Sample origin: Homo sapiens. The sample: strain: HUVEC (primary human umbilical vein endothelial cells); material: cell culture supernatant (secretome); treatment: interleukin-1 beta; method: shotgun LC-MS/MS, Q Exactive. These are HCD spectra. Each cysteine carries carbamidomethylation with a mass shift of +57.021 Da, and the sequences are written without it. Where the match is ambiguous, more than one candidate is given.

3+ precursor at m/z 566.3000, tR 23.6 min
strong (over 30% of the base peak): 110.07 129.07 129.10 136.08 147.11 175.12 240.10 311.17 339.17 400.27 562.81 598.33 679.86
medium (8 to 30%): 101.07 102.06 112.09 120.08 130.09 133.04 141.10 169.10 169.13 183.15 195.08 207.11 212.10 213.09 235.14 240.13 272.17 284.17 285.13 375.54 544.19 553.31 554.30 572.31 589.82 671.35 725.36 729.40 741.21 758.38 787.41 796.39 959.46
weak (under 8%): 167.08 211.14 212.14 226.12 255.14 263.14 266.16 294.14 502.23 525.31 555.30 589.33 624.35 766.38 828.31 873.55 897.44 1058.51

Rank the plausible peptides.
(-17.03)-QQVYAPLRADGDKPR
Conf.: near certain, 99%

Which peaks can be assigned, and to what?
101.07 [imm Q]; 112.09 [imm R-NH3]; 136.08 [imm Y]; 141.10 [int. AP-CO]; 169.10 [int. AP]; 175.12 [y1]; 183.15 [int. PL-CO]; 211.14 [int. PL]; 212.10 [a2]; 235.14 [int. VY-CO]; 240.10 [b2]; 255.14 [y2-NH3]; 263.14 [int. VY]; 272.17 [y2]; 311.17 [a3]; 339.17 [b3]; 400.27 [y3]; 502.23 [b4]; 553.31 [int. PLRAD]; 554.30 [y5-H2O]; 562.81 [y10^2]; 572.31 [y5]; 589.33 [y11-H2O^2]; 589.82 [y11-NH3^2]; 598.33 [y11^2]; 671.35 [y12-NH3^2]; 679.86 [y12^2]; 729.40 [y13^2]; 758.38 [y7]; 766.38 [b7-NH3]

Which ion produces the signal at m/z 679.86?
The m/z 679.86 peak is y12^2, meaning the last 12 residues (YAPLRADGDKPR), charge 2+.

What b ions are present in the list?
b2, b3 and b4.

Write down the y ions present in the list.
y1, y2, y3, y5, y7, y10, y11, y12 and y13.